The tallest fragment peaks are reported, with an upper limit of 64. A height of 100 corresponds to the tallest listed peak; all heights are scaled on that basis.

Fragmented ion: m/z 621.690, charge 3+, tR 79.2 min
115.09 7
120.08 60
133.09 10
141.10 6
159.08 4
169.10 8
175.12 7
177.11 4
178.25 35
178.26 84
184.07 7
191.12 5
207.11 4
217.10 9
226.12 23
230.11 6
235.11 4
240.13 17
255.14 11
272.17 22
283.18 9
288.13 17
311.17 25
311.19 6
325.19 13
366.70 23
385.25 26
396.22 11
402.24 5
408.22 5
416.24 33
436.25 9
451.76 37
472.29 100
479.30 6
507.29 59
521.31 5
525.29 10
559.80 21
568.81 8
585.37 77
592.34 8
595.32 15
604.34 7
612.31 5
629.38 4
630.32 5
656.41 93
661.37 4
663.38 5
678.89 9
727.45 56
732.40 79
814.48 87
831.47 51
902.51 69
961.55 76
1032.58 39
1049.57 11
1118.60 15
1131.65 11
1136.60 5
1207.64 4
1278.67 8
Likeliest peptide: APAAPVPQVAFSAALSLPR
Est. probability: 0.80
Alternative assignments: PAAAPVPQVAFSAALSLPR (confidence 0.20)
These differ by one swap of neighbours.
Fragment assignments, assuming the first: 175.12 y_1, 272.17 y_2, 385.25 y_3, 472.29 y_4, 585.37 y_5, 656.41 y_6, 727.45 y_7, 814.48 y_8, 961.55 y_9, 1032.58 y_10, 1131.65 y_11, 678.89 y_13^2+, 169.10 b_2, 240.13 b_3, 311.17 b_4, 408.22 b_5, 507.29 b_6, 604.34 b_7, 732.40 b_8, 831.47 b_9, 902.51 b_10, 1049.57 b_11, 1136.60 b_12, 1207.64 b_13, 1278.67 b_14, 255.14 y_2-NH3, 1118.60 b_12-H2O, 141.10 a_2, 283.18 a_4, 479.30 a_6, 159.08 internal SA, 207.11 internal FS-CO, 217.10 internal FS-H2O, 226.12 internal PQ, 230.11 internal SAA, 235.11 internal FS, 325.19 internal VPQ, 396.22 internal PQVA, 436.25 internal PAAPV, 521.31 internal PVPQV, 592.34 internal PVPQVA, 630.32 internal PQVAFS, 120.08 immonium F

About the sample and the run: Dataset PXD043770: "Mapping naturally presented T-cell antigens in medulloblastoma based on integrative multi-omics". The sample was obtained from Homo sapiens. Conditions of this sample: material: brain tumor tissue; clinical group: medulloblastoma; extract: HLA class II immunoprecipitation (Tü39 and L243). Sample preparation did not include digestion with a protease. MS2 spectra: HCD, acquired on Orbitrap Fusion Lumos.